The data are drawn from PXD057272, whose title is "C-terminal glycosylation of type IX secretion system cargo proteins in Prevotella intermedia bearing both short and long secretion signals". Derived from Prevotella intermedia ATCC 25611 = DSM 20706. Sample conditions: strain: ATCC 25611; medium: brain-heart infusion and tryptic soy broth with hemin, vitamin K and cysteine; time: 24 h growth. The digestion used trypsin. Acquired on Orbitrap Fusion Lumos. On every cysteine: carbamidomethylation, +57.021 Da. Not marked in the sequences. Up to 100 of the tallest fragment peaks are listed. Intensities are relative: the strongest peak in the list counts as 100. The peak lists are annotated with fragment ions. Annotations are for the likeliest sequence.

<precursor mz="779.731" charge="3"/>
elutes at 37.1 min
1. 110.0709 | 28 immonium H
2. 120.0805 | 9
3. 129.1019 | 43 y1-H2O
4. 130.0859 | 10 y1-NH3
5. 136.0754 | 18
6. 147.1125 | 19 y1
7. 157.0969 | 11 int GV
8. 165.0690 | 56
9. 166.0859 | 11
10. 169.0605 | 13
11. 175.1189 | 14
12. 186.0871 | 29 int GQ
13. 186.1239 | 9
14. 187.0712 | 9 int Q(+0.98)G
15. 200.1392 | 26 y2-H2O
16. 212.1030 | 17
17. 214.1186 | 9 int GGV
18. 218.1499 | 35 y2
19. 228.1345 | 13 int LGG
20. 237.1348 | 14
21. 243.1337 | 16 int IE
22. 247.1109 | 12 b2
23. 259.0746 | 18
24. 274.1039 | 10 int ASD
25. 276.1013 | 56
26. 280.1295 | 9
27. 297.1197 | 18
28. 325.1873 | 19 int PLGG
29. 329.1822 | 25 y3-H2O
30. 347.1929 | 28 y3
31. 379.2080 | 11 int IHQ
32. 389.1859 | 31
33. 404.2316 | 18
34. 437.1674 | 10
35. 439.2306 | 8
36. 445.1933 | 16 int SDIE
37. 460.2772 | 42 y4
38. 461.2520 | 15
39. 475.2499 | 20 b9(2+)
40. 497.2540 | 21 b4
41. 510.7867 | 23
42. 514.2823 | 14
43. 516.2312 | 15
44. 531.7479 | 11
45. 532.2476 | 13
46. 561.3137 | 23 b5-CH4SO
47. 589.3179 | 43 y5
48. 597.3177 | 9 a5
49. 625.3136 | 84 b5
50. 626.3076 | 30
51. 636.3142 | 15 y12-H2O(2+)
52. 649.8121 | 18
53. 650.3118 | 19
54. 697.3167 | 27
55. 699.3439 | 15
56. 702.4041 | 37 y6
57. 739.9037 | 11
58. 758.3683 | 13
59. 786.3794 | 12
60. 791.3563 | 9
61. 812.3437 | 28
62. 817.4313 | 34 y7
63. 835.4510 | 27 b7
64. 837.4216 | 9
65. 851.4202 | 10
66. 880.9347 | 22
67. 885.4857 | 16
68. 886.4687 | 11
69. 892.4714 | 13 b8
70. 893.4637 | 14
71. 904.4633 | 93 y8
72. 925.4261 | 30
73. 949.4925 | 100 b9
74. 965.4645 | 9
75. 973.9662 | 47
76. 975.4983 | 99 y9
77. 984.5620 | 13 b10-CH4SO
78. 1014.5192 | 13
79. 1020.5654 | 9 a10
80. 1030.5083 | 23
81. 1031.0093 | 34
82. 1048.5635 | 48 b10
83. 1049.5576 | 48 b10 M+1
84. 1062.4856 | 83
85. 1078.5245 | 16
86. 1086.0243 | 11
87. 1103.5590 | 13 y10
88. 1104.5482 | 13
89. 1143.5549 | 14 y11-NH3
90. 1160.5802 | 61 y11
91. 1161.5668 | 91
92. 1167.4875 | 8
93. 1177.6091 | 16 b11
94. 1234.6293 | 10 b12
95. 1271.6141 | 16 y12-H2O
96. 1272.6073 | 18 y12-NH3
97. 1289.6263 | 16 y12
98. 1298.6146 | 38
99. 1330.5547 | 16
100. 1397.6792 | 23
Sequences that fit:
- VM(+15.99)IHQPLGGVQ(+0.98)GQASDIEIEAK 90%
- VM(+15.99)IHQPLGGVQGQ(+0.98)ASDIEIEAK 10%
Calculated monoisotopic mass: 2336.1682 Da
Explained intensity: 54%
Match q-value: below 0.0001
Protein: ATP-dependent Clp protease proteolytic subunit (clpP, A0A2M8M9X5)
Location: 147-168
Protein's organism: Prevotella intermedia
Order not fixed by the main ion series: V1-M2, I3-H4, P6-L7